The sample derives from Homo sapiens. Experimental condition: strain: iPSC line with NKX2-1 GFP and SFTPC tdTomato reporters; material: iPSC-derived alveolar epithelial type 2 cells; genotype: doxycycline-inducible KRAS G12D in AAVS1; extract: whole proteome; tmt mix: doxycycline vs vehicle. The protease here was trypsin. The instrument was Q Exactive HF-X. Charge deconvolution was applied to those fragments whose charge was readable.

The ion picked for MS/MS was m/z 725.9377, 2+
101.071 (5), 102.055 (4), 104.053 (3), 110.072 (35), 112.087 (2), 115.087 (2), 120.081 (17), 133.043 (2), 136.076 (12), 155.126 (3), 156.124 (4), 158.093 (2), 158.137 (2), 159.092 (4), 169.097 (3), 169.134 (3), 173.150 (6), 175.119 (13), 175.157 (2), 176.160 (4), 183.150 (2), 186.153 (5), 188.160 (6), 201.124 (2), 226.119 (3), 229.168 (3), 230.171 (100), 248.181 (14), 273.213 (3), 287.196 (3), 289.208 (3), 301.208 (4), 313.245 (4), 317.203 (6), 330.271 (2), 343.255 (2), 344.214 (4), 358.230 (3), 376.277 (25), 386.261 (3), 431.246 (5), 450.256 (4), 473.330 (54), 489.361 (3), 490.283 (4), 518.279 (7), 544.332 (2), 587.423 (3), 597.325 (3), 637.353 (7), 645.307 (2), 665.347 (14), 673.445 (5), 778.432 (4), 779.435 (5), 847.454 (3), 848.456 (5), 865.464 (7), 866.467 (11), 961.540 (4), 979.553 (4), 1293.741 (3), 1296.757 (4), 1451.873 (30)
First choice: [+229.1629]-SNSFISIPK[+229.1629], 99%
Calculated mass: 1449.8597 Da | Matched intensity: 50% | Source protein: Ankyrin repeat domain-containing protein 11 (ANKRD11, Q6UB99) | Protein's organism: Homo sapiens | Precursor neutral mass: 1449.861 Da | Stretches of unproven order: none
Annotated peaks: 120.081 = imm(F); 230.171 = cleaved tag; 289.208 = a1; 317.203 = b1; 376.277 = y1; 431.246 = b2; 473.330 = y2; 490.283 = a3; 518.279 = b3; 637.353 = a4; 665.347 = b4; 673.445 = y4; 778.432 = b5; 847.454 = b6-H2O; 865.464 = b6